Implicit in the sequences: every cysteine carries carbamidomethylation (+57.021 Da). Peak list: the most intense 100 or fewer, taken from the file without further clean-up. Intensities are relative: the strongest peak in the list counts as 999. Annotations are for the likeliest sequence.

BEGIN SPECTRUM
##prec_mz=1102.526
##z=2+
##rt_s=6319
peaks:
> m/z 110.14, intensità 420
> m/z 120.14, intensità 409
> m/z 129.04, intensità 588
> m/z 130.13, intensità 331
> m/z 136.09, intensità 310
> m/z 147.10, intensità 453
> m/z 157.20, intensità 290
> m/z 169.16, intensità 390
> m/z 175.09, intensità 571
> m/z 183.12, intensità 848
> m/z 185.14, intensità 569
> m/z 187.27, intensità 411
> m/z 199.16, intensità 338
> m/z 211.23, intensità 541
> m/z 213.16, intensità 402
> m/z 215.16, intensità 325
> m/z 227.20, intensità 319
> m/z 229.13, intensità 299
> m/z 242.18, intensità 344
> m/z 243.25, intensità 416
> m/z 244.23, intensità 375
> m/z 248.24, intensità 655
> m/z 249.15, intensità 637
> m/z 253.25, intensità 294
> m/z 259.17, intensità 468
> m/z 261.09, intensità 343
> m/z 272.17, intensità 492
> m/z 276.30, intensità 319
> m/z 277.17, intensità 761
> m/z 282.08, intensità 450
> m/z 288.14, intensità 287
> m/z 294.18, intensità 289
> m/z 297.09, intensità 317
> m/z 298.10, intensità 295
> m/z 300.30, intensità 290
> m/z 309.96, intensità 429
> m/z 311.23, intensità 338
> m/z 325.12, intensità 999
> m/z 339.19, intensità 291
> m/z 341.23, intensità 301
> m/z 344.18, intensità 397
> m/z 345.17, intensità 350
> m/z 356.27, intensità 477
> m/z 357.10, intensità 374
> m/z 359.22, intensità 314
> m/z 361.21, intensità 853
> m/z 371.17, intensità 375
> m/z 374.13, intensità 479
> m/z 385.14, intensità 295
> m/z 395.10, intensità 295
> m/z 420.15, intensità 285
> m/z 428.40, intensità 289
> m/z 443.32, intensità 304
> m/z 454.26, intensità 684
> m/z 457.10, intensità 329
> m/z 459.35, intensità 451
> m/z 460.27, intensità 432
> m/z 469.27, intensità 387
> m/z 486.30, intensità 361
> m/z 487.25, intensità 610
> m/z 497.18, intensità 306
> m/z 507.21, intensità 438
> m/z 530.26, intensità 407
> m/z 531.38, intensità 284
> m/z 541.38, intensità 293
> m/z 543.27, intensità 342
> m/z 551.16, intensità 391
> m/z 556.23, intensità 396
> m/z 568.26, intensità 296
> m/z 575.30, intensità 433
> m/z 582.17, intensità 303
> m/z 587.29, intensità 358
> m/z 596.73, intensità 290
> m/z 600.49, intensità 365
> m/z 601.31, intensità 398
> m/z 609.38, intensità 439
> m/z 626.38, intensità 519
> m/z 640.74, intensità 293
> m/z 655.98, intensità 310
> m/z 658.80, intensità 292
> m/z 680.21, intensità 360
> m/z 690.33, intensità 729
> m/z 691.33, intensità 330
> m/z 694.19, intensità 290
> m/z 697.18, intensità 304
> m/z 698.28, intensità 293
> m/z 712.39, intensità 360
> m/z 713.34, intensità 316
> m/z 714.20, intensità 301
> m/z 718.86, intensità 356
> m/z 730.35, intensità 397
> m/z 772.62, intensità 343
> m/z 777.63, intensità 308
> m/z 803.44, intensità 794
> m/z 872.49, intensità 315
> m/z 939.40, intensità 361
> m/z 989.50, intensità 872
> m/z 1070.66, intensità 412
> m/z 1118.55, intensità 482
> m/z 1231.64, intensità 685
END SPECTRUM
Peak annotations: 147.10 (y(1)), 248.24 (y(2)), 361.21 (y(3)), 575.30 (y(5)), 690.33 (y(6)), 803.44 (y(7)), 989.50 (y(8)), 1118.55 (y(9)), 1231.64 (y(10)), 277.17 (b(2)), 374.13 (b(3)), 487.25 (b(4)), 601.31 (b(5)), 730.35 (b(6)), 691.33 (y(6) M+1)
Sequence: M(+15.99)EPLNENELEWLDDVLTK (very strong)
Monoisotopic mass: 2203.0355 Da; Observed mass: 2203.037 Da; Stretches of unproven order: M1-E2, N7-E8, D14-V15

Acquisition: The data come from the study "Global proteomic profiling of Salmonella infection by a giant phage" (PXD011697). Sample details: organism: Salmonella enterica serovar Typhimurium; material: cells; medium: M9CA medium with glucose. Digested with trypsin. Recorded on Orbitrap Fusion Lumos. MS2 resolution: low (0.5 m/z tolerance).